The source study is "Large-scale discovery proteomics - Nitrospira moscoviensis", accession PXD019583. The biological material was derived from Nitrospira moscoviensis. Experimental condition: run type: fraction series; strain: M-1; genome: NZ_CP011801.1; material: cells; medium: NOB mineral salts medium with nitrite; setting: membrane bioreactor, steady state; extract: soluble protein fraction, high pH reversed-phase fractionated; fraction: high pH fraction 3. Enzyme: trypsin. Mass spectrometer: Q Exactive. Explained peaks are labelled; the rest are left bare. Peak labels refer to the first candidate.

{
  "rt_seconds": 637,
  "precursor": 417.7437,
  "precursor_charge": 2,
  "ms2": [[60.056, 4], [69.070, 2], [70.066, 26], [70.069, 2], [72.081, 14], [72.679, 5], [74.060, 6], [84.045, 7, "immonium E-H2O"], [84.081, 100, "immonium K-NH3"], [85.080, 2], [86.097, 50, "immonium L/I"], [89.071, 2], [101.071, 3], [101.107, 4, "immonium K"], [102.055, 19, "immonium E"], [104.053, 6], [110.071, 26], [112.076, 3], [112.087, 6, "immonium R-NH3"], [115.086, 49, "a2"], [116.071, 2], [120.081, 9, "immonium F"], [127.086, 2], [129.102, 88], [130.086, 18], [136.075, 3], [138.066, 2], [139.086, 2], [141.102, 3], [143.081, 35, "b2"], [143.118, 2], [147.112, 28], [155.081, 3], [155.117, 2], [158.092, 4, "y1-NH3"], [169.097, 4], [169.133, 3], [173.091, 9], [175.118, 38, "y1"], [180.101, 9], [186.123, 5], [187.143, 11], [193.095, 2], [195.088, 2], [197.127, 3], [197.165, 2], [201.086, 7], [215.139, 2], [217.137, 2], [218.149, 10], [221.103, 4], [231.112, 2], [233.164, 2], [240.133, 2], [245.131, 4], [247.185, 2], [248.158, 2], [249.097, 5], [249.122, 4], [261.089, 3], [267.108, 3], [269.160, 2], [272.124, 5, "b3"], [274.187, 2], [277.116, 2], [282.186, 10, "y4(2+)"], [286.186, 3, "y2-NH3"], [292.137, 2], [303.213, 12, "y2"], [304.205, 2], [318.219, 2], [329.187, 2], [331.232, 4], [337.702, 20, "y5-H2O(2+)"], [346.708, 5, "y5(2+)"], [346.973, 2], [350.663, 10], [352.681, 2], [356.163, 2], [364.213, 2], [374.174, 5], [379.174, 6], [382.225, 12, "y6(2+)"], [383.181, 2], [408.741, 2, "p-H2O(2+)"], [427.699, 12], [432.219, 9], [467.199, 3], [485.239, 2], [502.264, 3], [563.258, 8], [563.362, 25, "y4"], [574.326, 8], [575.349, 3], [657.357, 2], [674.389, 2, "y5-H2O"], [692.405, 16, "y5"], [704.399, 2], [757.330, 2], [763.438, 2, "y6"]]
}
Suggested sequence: AAEFIKR, probability 0.90
Formula: C38H63N11O10; Monoisotopic mass: 833.4759 Da; Error: -3.7 ppm; Intensity explained: 49%; Backbone bonds with an ion: 5 of 6; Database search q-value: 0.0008; Observed mass: 833.473 Da